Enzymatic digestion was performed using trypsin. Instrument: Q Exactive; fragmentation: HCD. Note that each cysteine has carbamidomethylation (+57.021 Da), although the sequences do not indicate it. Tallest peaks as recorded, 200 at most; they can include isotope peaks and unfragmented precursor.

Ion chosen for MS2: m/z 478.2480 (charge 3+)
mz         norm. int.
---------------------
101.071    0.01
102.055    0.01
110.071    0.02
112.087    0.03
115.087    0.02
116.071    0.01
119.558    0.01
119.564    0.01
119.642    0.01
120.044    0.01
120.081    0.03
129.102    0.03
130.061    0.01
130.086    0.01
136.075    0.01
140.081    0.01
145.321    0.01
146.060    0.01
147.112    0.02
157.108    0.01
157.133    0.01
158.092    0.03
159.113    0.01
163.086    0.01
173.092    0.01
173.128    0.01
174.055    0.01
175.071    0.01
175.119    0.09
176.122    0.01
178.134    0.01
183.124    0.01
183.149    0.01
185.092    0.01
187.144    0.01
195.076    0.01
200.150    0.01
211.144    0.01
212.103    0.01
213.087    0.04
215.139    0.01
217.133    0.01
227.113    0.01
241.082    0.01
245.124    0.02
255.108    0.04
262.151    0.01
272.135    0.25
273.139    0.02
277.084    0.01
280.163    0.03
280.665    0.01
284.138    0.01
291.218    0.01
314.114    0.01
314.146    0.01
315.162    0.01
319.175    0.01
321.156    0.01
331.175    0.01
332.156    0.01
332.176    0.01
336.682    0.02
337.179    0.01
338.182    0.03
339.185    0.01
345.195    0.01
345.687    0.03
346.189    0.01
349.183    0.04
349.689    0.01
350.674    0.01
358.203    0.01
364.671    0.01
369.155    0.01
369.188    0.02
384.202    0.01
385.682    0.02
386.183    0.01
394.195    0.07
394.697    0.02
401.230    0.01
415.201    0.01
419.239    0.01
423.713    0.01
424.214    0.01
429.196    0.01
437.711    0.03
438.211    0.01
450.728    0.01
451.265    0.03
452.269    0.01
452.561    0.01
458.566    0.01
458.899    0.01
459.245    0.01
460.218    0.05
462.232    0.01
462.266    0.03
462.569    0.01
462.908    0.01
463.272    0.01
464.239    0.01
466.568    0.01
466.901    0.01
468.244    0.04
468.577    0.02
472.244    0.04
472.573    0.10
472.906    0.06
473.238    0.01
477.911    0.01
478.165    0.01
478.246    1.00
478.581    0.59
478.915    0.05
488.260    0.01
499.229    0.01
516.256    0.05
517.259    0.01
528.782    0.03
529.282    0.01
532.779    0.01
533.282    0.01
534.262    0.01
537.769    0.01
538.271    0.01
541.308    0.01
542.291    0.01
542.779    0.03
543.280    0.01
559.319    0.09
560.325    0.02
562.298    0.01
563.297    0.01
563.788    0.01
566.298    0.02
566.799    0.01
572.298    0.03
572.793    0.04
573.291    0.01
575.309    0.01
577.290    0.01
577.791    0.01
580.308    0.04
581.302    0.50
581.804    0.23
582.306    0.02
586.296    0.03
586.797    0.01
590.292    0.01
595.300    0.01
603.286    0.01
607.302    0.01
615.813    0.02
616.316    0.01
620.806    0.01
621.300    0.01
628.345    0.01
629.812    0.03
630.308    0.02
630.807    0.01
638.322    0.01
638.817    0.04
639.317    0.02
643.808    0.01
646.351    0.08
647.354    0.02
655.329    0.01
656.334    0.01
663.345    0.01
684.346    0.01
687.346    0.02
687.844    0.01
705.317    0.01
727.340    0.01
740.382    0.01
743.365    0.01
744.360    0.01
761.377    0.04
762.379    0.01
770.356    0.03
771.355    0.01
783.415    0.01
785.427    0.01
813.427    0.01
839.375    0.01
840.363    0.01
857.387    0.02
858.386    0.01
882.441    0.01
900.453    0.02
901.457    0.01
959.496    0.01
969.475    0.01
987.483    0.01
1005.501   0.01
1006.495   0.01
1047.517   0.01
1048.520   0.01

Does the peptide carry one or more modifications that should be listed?
Negative.

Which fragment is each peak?
mz,ion
175.119,y1 +R
262.151,y2 +S
349.183,y3 +S
462.266,y4 +L
559.319,y5 +P
280.163,y5(2+)
646.351,y6 +S
761.377,y7 +D
459.245,y8(2+) +R
532.779,y9(2+) +F
581.302,y10(2+) +P
638.817,y11(2+) +D
272.135,b2 +RD
369.188,b3 +P
516.256,b4 +F
336.682,b5(2+) +R
394.195,b6(2+) +D
437.711,b7(2+) +S
542.779,b9(2+) +PL
586.296,b10(2+) +S
629.812,b11(2+) +S
157.108,y1-18
158.092,y1-17
245.124,y2-17
331.175,y3-18
332.156,y3-17
541.308,y5-18
542.291,y5-17
628.345,y6-18
315.162,y6-17(2+)
743.365,y7-18
900.453,y8-17
450.728,y8-17(2+)
1047.517,y9-17
572.298,y10-18(2+)
572.793,y10-17(2+)
255.108,b2-17
499.229,b4-17
655.329,b5-17
770.356,b6-17
385.682,b6-17(2+)
857.387,b7-17
429.196,b7-17(2+)
534.262,b9-17(2+)
577.290,b10-18(2+)
620.806,b11-18(2+)
621.300,b11-17(2+)
488.260,a4
472.244,precursor-18(3+)
472.573,precursor-17(3+)
478.246,precursor(3+)
175.071,int(SS)
183.149,int(PL-28)
185.092,int(SP)
211.144,int(PL)
213.087,int(DP)
401.230,int(PFR)
603.286,int(PFRDS)
112.087,imm. R-17
120.081,imm. F
176.122,y1+i
273.139,b2+i
280.665,y5(2+)+i
386.183,b6-17(2+)+i
394.697,b6(2+)+i
438.211,b7(2+)+i
463.272,y4+i
472.906,precursor-17(3+)+i
473.238,precursor-17(3+)+2i
478.581,precursor(3+)+i
478.915,precursor(3+)+2i
517.259,b4+i
543.280,b9(2+)+i
560.325,y5+i
573.291,y10-17(2+)+i
577.791,b10-18(2+)+i
581.804,y10(2+)+i
582.306,y10(2+)+2i
586.797,b10(2+)+i
630.308,b11(2+)+i
630.807,b11(2+)+2i
639.317,y11(2+)+i
647.354,y6+i
656.334,b5-17+i
762.379,y7+i
771.355,b6-17+i
858.386,b7-17+i
901.457,y8-17+i
1048.520,y9-17+i

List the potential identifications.
1) RDPFRDSPLSSR 99%

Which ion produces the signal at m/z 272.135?
The signal at m/z 272.135 is annotated b2: the first 2 residues (RD), charge 1+.

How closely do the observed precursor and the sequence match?
Calculated m/z 478.2479 implies an error of +0.2 ppm.

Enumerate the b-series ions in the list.
b2, b3, b4, b5, b6, b7, b9, b10 and b11.

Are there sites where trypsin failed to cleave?
2 altogether: after R1 and R5.